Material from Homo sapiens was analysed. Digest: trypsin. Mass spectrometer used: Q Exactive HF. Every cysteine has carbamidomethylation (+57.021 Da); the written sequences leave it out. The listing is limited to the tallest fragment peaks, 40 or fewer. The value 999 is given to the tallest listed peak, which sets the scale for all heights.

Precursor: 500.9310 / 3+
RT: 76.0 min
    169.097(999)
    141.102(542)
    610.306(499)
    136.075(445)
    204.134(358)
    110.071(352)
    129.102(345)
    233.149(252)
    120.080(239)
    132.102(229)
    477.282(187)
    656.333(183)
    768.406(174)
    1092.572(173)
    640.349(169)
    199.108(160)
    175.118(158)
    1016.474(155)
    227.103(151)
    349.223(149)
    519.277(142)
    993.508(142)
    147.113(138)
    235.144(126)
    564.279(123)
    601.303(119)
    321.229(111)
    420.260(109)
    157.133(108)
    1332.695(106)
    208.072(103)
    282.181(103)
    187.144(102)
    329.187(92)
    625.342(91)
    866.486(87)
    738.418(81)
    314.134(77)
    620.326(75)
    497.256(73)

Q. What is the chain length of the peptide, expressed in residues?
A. Residue count: 14.

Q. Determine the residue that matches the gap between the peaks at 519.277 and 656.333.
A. The separation is 137.056, consistent with histidine (H) at residue mass 137.059.

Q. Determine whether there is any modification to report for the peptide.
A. No.

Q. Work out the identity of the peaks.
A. Imm-H = 110.07, y1-H2O = 129.10, a2 = 141.10, y1 = 147.11, b2 = 169.10, int. PE-CO = 199.11, y2 = 204.13, int. PE = 227.10, b3 = 282.18, int. PES = 314.13, y9++ = 497.26, y5 = 519.28, int. PESLH = 564.28, y11-H2O++ = 601.30, y11++ = 610.31, y6 = 656.33, y9 = 993.51, y12 = 1332.70

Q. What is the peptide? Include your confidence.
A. PALPESLHHSLDGK, 99%